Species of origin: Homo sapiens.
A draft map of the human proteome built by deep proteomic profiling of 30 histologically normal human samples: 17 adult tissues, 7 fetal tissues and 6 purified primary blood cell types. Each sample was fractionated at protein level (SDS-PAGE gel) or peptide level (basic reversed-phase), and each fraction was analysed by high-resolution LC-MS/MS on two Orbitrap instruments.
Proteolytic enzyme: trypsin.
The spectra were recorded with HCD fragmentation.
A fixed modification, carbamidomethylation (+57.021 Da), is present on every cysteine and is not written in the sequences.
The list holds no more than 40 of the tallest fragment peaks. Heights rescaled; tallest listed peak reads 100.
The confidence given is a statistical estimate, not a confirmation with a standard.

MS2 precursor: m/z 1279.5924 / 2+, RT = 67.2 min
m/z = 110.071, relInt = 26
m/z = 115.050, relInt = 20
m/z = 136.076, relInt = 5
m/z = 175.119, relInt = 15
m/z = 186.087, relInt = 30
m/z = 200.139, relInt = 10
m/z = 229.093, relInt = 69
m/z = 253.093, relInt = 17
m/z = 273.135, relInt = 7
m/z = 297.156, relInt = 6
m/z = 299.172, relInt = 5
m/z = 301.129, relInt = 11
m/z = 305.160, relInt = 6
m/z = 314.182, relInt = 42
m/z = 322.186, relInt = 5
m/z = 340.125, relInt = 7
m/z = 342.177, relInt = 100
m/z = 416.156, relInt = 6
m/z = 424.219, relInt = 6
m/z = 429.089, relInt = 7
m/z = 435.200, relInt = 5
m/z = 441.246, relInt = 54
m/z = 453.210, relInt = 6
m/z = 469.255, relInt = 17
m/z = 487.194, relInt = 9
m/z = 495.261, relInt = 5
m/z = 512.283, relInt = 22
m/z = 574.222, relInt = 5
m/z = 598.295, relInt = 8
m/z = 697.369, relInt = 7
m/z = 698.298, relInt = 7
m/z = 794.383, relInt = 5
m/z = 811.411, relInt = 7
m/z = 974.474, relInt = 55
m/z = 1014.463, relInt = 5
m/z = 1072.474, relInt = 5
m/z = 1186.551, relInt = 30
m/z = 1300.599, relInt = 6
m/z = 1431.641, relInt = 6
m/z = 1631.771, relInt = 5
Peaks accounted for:
175.119  y1
322.186  y2
469.255  y3
598.295  y4
697.369  y5
811.411  y6
974.474  y7
1186.551  y9
1300.599  y10
1431.641  y11
115.050  b1
229.093  b2
342.177  b3
441.246  b4
512.283  b5
1014.463  b9
305.160  y2-NH3
1072.474  y8-NH3
424.219  b4-NH3
495.261  b5-NH3
314.182  a3
253.093  int. HD
273.135  int. YH-CO
301.129  int. YH
340.125  int. HDS
416.156  int. YHD
453.210  int. HDSI
487.194  int. AYHD
110.071  imm H
136.076  imm Y
Assignment: [+43.0058]-ANIVAYHDSIMNPDYNVEFFR
Probability: 99%
Chemical formula: C115H164N30O35S
Monoisotopic mass: 2557.1696 Da
Bonds covered: 16 of 20